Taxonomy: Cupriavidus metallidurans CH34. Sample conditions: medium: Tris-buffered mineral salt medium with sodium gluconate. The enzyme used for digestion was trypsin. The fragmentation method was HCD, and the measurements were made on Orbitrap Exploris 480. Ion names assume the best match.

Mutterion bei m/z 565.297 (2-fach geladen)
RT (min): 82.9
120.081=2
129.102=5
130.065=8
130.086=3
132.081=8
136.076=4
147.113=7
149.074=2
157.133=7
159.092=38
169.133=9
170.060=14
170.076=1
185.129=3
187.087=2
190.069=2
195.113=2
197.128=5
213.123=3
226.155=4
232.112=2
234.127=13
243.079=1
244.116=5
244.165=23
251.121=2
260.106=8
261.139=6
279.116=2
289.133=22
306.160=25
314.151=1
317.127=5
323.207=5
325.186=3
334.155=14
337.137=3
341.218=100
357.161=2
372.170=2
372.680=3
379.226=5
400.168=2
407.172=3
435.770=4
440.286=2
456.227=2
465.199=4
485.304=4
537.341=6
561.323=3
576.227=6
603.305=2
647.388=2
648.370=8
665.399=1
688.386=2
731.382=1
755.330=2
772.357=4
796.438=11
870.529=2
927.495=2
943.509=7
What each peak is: 147.11 [y1] | 244.17 [y2] | 341.22 [y3] | 440.29 [y4] | 537.34 [y5] | 665.40 [y6] | 796.44 [y7] | 943.51 [y8] | 334.16 [b2] | 465.20 [b3] | 129.10 [y1-H2O] | 130.09 [y1-NH3] | 226.16 [y2-H2O] | 323.21 [y3-H2O] | 648.37 [y6-NH3] | 576.23 [b4-NH3] | 306.16 [a2] | 169.13 [internal PV-CO] | 195.11 [internal PP] | 197.13 [internal PV] | 232.11 [internal MQ-CO] | 251.12 [internal FM-CO] | 260.11 [internal MQ] | 279.12 [internal FM] | 325.19 [internal QPV] | 357.16 [internal MQP] | 407.17 [internal FMQ] | 456.23 [internal MQPV] | 120.08 [imm F] | 159.09 [imm W]
Best candidate: WFMQPVPPK 99%
Modified residues: none
Chemical formula: C56H80N12O11S
Protein match: Glutamate and aspartate transporter subunit periplasmic-binding component of ABC superfamily (gltI, Q1LRE1)
Location: 266-274
Protein's organism: Cupriavidus metallidurans
Precursor neutral mass: 1128.579 Da